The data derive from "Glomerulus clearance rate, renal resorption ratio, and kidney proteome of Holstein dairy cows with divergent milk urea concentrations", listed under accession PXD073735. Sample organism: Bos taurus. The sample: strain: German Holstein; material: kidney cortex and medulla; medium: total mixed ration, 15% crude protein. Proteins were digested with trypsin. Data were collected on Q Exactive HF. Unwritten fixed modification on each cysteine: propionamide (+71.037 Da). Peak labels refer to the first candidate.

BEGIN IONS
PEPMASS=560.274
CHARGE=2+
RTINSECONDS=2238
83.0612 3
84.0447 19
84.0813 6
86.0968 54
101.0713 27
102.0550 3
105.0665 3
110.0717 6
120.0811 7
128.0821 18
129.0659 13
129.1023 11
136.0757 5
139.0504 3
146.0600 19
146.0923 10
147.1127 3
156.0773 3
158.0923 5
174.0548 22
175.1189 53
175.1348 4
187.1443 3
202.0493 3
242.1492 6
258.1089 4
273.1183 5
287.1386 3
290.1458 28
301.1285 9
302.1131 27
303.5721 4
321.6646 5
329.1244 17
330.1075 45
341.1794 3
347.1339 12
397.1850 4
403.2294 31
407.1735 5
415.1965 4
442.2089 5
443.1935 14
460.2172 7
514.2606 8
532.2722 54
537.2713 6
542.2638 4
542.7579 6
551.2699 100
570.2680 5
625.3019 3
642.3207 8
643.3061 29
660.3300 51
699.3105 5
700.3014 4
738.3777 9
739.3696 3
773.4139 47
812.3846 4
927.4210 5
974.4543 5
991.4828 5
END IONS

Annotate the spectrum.
y1 +R 175.1189
y2 +D 290.1458
y3 +I 403.2294
y4 +E 532.2722
y5 +Q 660.3300
y6 +L 773.4139
y7 +W(diox) 991.4828
b2 +QW(diox) 347.1339
b3 +L 460.2172
y1-NH3 158.0923
y2-NH3 273.1183
y4-H2O 514.2606
y5-H2O 642.3207
y5-NH3 643.3061
y5-H2O^2+ 321.6646
y7-NH3 974.4543
b2-H2O 329.1244
b2-NH3 330.1075
b3-H2O 442.2089
b3-NH3 443.1935
b4-H2O 570.2680
b5-H2O 699.3105
b6-H2O 812.3846
b7-H2O 927.4210
a1 101.0713
parent-H2O^2+ 551.2699
int LQ 242.1492
int QE 258.1089
Imm-E-H2O 84.0447
Imm-L/I 86.0968
Imm-E 102.0550

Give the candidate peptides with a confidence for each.
QW(diox)LQEIDR
Certainty: highly likely
Could also be: n/a

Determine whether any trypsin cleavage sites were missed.
No missed sites.

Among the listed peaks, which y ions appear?
y1, y2, y3, y4, y5, y6 and y7.

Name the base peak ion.
The signal at m/z 551.2699 is annotated parent-H2O^2+: the whole peptide after loss of water.